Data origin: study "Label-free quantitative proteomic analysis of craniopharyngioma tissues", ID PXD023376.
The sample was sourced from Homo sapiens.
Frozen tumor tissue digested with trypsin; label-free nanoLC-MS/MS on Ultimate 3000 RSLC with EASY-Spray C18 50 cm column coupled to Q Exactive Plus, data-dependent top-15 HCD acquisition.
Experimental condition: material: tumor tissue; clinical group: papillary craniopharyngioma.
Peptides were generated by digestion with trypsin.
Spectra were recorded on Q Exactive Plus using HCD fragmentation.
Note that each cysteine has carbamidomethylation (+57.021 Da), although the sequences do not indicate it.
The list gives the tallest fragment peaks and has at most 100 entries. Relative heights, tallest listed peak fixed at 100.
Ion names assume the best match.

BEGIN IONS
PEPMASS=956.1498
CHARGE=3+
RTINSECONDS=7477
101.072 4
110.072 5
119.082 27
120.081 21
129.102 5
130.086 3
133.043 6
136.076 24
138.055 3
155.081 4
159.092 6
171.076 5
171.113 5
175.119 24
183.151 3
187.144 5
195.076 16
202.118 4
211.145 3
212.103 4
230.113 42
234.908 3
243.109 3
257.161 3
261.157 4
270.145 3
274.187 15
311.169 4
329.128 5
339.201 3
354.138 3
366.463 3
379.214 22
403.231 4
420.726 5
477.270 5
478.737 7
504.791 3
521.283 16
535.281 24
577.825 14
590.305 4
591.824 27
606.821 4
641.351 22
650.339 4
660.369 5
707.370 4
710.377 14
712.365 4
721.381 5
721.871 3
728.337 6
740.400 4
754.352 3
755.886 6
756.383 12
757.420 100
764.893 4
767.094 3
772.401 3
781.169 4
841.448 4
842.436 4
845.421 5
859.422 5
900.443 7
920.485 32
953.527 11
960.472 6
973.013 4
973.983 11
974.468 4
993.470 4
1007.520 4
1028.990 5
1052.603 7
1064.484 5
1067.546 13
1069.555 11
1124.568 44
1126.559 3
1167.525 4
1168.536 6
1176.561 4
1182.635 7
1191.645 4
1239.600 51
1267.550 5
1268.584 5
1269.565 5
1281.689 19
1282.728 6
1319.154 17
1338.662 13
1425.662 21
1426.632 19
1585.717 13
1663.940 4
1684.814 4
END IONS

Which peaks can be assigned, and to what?
101.072 (imm Q), 110.072 (imm H), 120.081 (imm F), 133.043 (imm C(cam)), 136.076 (imm Y), 155.081 (internal PG), 175.119 (y1), 183.151 (internal PL-CO), 202.118 (y3^2), 211.145 (internal PL), 212.103 (b2-H2O), 230.113 (b2), 257.161 (y2-NH3), 274.187 (y2), 339.201 (internal QPL), 379.214 (y7^2), 403.231 (y3), 478.737 (b8^2), 535.281 (b9^2), 591.824 (b10^2), 641.351 (b11^2), 660.369 (y6), 712.365 (b12-H2O^2), 721.381 (b12^2), 740.400 (y7-NH3), 755.886 (b13-H2O^2), 756.383 (b13-NH3^2), 757.420 (y7), 764.893 (b13^2), 842.436 (b7), 900.443 (b16^2), 920.485 (y8), 973.983 (b17^2), 1067.546 (y9), 1069.555 (b9), 1124.568 (y10), 1182.635 (b10), 1239.600 (y11), 1281.689 (b11), 1319.154 (y23^2), 1338.662 (y12), 1585.717 (y14), 1684.814 (y15)

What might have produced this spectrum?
{"TQPLQHHNLLVCSVN(+0.98)GFYPGSIEVR": 0.99}

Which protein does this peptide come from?
HLA class II histocompatibility antigen, DR beta 4 chain (HLA-DRB4, P13762), residues 135 to 159.

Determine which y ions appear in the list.
y1, y2, y3, y6, y7, y8, y9, y10, y11, y12, y14, y15 and y23.

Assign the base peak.
The ion y7 gives the peak at m/z 757.420; it corresponds to the last 7 residues (PGSIEVR), charge 1+.